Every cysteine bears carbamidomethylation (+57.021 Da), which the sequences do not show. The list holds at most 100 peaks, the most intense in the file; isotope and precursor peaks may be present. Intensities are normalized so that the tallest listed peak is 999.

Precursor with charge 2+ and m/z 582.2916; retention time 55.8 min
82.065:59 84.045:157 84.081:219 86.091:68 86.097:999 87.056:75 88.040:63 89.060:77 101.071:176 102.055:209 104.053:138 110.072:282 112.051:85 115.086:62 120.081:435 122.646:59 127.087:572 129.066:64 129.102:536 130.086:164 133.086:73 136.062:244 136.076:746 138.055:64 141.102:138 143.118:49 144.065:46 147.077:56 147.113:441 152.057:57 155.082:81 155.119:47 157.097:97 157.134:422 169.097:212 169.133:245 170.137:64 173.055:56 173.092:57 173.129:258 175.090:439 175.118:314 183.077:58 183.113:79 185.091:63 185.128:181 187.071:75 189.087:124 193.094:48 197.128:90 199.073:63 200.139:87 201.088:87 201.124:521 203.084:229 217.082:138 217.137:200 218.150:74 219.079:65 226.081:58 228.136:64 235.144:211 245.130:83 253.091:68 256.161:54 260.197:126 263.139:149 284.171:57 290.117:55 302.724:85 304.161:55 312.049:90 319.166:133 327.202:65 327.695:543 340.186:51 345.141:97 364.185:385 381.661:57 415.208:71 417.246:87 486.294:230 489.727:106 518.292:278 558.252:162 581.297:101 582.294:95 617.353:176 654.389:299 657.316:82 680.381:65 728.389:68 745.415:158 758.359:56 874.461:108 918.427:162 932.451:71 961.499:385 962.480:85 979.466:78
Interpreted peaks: y1+ 175.118; y2+ 304.161; y3+ 417.246; y4+ 518.292; y6+ 745.415; y7+ 874.461; y8+ 961.499; b2+ 203.084; b3+ 290.117; y6-NH3+ 728.389; a2+ 175.090; int(SEQ) 345.141; imm(E-H2O) 84.045; imm(L/I) 86.097; imm(Q) 101.071; imm(E) 102.055; imm(M) 104.053
What it could be:
* AMSEQVTLER 99%
Mods: none
Elemental formula: C47H82N14O18S
Theoretical neutral mass: 1162.5652 Da
Error: +2.9 ppm
Bonds covered: 7 of 9
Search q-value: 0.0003
Source protein: Protein patched homolog 3 (ptc-3, H2L0G5)
Protein positions: 385-394
Protein's organism: Caenorhabditis elegans
Precursor neutral mass: 1162.569 Da
Order not shown by the fragments: A1-M2, Q5-V6

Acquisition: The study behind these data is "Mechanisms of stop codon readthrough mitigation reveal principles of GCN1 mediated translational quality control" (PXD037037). Organisms in this study: Caenorhabditis elegans and Homo sapiens. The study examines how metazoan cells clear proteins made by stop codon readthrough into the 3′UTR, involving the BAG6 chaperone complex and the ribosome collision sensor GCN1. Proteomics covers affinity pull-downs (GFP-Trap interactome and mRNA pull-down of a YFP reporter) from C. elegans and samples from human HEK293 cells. Digestion protease: trypsin. MS instrument: Q Exactive HF | fragmentation: HCD.